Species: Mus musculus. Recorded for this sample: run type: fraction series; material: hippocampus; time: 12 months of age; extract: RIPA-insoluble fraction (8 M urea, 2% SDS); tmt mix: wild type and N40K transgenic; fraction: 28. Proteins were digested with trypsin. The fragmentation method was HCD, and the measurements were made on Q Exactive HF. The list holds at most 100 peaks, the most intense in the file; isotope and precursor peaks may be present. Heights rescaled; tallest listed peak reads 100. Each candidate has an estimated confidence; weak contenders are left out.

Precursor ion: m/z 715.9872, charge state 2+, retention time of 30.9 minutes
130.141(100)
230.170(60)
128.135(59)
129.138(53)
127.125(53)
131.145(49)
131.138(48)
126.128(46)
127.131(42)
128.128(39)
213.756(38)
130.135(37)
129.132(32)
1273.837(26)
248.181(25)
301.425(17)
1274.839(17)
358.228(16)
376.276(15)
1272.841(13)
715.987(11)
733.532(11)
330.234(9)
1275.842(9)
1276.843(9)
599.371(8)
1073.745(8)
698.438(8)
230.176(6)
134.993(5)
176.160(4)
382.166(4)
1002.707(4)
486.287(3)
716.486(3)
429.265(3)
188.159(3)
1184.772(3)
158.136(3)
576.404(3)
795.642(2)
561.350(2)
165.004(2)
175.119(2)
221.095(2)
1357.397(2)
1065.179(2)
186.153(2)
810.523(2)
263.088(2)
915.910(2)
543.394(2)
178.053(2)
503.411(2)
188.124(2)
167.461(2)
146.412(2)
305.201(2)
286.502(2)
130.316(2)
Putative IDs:
1. (tmt)-QAGLVK(tmt)K(tmt) [0.99]
Modified residues: a TMT 6/10/11-plex tag on the N-terminus, a TMT 6/10/11-plex tag on K6 and a TMT 6/10/11-plex tag on K7
Elemental formula: C57[13C]12H122N13[15N]3O15
Theoretical neutral mass: 1429.9589 Da
Share of listed intensity explained: 76%
Order taken from the database: none
Fragment annotation:
376.276 → y1
733.532 → y2
1002.707 → y5
1073.745 → y6
358.228 → b1
429.265 → b2
486.287 → b3
599.371 → b4
698.438 → b5
330.234 → a1
715.987 → p++
230.170 → tag ion
126.128 → tag reporter
127.125 → tag reporter
127.131 → tag reporter
128.128 → tag reporter
128.135 → tag reporter
129.132 → tag reporter
129.138 → tag reporter
130.135 → tag reporter
130.141 → tag reporter
131.138 → tag reporter
131.145 → tag reporter
716.486 → p++ M+1